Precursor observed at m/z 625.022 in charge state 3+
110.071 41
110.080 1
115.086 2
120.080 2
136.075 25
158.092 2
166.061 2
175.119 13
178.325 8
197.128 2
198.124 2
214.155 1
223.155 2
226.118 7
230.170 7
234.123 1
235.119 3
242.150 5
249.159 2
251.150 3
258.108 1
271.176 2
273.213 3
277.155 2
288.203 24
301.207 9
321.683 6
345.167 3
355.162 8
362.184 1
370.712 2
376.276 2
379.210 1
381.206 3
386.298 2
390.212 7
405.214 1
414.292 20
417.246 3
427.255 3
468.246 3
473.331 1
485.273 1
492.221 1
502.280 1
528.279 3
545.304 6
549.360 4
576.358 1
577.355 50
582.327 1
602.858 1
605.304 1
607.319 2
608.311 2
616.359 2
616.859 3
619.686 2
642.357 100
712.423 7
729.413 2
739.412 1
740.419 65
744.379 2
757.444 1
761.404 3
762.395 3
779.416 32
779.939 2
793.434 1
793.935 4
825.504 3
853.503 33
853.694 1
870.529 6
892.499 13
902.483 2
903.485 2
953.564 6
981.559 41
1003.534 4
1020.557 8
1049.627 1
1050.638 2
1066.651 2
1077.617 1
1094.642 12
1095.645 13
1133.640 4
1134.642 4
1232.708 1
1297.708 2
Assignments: y1 +R (175.119), y2 +L (288.203), y3 +E (417.246), y4 +Q (545.304), y5 +P (642.357), y5^2 (321.683), y6 +H (779.416), y6^2 (390.212), y7 +I (892.499), y8 +Q (1020.557), y9 +L (1133.640), b1 +[TMT6plex]-A (301.207), b2 +L (414.292), b3 +Y (577.355), b4 +Y (740.419), b5 +L (853.503), b6 +Q (981.559), b7 +I (1094.642), b8^2 +H (616.359), b11^2 +PQE (793.434), y1-NH3 (158.092), y2-NH3 (271.176), y4-NH3 (528.279), y6-H2O (761.404), y6-NH3 (762.395), y6-H2O^2 (381.206), y8-NH3 (1003.534), b7-NH3 (1077.617), a1 (273.213), a2 (386.298), a3 (549.360), a4 (712.423), a5 (825.504), a6 (953.564), a7 (1066.651), int. PQ-CO (198.124), int. LQ-CO (214.155), int. IH-CO (223.155), int. PQ (226.118), int. HP (235.119), int. LQ (242.150), int. LY-CO (249.159), int. IH (251.150), int. QE (258.108), int. LY (277.155), int. PQE (355.162), int. QIH (379.210), int. YLQ (405.214), int. PQEL (468.246), int. HPQE (492.221), Imm-H (110.071), Imm-Y (136.075), cleaved tag (230.170), b7 iso1 (1095.645), y9 iso1 (1134.642)
Best candidate: [TMT6plex]-ALYYLQIHPQELR 99%
Monoisotopic mass: 1872.0461 Da | Observed mass: 1872.044 Da | Stretches of unproven order: none

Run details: The sample material stems from Homo sapiens. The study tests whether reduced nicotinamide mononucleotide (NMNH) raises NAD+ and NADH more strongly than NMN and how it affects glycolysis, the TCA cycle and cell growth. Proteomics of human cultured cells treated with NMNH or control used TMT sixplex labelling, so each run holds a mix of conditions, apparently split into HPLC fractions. Conditions of this sample: material: cultured cells. Protease: trypsin. The instrument was Orbitrap Fusion Lumos, and the fragmentation method was HCD.